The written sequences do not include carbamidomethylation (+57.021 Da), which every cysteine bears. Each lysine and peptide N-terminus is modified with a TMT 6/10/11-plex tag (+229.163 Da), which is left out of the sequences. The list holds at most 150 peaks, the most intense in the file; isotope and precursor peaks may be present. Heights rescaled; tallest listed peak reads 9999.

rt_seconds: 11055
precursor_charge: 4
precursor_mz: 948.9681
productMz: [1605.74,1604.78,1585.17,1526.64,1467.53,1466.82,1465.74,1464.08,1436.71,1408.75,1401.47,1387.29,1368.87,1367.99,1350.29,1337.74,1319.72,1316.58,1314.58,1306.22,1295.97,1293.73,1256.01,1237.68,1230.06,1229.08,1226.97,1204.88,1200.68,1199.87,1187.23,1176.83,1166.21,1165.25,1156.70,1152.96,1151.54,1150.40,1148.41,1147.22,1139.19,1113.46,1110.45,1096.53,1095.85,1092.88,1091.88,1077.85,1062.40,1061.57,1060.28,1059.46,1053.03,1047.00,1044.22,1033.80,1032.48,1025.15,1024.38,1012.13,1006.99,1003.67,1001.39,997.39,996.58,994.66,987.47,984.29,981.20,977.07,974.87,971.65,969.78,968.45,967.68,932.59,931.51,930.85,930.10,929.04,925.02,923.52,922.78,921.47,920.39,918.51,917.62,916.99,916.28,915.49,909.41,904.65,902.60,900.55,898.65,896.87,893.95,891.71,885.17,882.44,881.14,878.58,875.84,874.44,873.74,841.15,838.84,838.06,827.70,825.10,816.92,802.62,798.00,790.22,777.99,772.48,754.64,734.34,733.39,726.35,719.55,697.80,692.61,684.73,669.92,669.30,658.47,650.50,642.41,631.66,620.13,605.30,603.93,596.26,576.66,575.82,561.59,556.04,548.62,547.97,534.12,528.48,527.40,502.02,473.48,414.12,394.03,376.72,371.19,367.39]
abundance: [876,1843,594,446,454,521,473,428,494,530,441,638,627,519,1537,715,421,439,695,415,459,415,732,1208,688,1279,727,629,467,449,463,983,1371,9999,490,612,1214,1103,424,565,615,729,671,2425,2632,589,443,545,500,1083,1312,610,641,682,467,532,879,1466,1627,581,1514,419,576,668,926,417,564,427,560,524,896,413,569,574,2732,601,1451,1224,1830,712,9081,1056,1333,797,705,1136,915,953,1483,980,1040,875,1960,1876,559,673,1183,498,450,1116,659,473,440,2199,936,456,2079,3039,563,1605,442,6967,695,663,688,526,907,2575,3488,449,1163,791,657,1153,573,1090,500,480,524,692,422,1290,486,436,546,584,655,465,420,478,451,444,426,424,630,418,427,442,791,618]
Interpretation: WRS(+79.97)QEVLEGAPLALMQAPVGLSPHPEGCPGSGR
ID confidence: 99%
Monoisotopic mass: 3791.8480 Da; Intensity explained: 20%; Cleavages seen: 9 of 32; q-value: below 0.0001; Protein match: Ankyrin repeat domain-containing protein 63 (Ankrd63, A2ARS0); Protein positions: 302-334; Neutral mass: 3791.843 Da; Order not fixed by the main ion series: W1-E8, G9-A10, P11-A13, M15-Q16, P18-L21, P23-H24, P25-R33
Identified fragments: 916.28 = y9, 1150.40 = y11, 1237.68 = y12, 802.62 = y16^2, 838.06 = y17^2, 967.68 = y19^2, 1024.38 = y20^2, 669.30 = b8^2, 1465.74 = b10, 733.39 = b10^2, 1060.28 = b16^2, 1095.85 = b17^2, 1110.45 = b7-98, 825.10 = b13-98^2, 1466.82 = b10 iso1

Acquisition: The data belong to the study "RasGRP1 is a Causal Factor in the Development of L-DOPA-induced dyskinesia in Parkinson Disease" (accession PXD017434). The analysed material came from Mus musculus. Striatum lysed in RIPA, acetone precipitated, reduced/alkylated, trypsin digested, TMT labelled and pooled; phosphopeptides enriched with Fe-NTA; nanoLC on PepMap C18 (240 min gradient), Orbitrap Fusion SPS-MS3. Experimental condition: material: striatum; treatment: L-DOPA; extract: phosphopeptide enrichment (Fe-NTA). Protease for the digest: trypsin. Recorded with CID fragmentation (instrument: Orbitrap Fusion). The fragment scans are low resolution (about ±0.5 m/z).